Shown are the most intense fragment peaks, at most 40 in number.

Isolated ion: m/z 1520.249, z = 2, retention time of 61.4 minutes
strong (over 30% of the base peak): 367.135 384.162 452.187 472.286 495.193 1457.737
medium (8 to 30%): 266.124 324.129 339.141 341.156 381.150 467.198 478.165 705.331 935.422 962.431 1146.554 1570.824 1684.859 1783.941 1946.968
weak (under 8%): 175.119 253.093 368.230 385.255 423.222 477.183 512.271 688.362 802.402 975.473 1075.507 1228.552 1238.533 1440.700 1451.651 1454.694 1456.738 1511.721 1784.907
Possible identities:
#1 (carb)-ADHQPLTEASYVNLPTIALC(cam)NTDSPLR - very strong
PTMs: carbamylation on the N-terminus and carbamidomethylation on C20; Formula: C130H207N37O45S; Theoretical neutral mass: 3038.4767 Da; Bond coverage: 16 of 26; Measured neutral mass: 3038.483 Da; Stretches of unproven order: A1-H3, P5-L6, T7-E8, A9-Y11, P15-I17, T22-D23, P25-L26
Annotation: y1 175.119 | int. DH 253.093 | int. HQ 266.124 | a3 339.141 | b3 367.135 | y3-17 368.230 | int. DHQ 381.150 | y3 385.255 | a4 467.198 | y4 472.286 | b4-18 477.183 | b4-17 478.165 | b4 495.193 | int. PLTEA 512.271 | y6 688.362 | b6 705.331 | y7 802.402 | b8 935.422 | y8 962.431 | y9 1075.507 | y10 1146.554 | b11-18 1238.533 | y13-17 1440.700 | b13-18 1451.651 | y26-17(2+) 1454.694 | y13 1457.737 | p-17(2+) 1511.721 | y14 1570.824 | y15 1684.859 | y16 1783.941

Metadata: The sample was taken from Homo sapiens. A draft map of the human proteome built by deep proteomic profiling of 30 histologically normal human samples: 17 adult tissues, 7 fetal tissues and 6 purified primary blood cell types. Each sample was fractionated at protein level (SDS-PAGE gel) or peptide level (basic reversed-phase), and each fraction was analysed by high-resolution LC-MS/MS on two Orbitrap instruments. Conditions of this sample: clinical group: histologically normal; time: fetal; material: testis; extract: basic reversed-phase peptide fractionation; method: basic reversed-phase fractionation, LTQ Orbitrap Elite; fraction: 25. Peptides were generated by digestion with trypsin. For these spectra the fragmentation method was HCD.